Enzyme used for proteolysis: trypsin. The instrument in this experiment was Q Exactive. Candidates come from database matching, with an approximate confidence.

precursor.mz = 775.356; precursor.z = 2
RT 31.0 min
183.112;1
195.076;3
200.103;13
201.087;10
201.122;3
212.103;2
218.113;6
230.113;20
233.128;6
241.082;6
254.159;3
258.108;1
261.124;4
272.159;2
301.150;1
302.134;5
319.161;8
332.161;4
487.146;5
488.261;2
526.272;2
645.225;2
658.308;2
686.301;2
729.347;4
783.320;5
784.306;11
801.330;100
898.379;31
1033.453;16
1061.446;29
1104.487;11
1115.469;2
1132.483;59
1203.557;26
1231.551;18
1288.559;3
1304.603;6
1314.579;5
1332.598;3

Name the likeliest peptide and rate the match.
RPSANC[+57.0215]DPYAVTQA, probability 0.99

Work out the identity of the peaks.
801.330: b7
1132.483: b10
898.379: b8
1061.446: b9
1203.557: a11
230.113: int TQ
1231.551: b11
1033.453: a9
200.103: y2-H2O
1104.487: a10
784.306: b7-NH3
201.087: y2-NH3
319.161: y3
218.113: y2
233.128: int PY-CO
1304.603: a12
302.134: y3-NH3
1314.579: b12-H2O
783.320: b7-H2O
332.161: int PYA
261.124: int PY
201.122: int VT
1332.598: b12
254.159: b2
526.272: b5
212.103: int TQ-H2O
686.301: b6
658.308: a6
645.225: int PSANC[+57.0215]D
272.159: int AVT
183.112: int VT-H2O
301.150: y3-H2O

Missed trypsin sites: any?
None.

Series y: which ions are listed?
y2 and y3.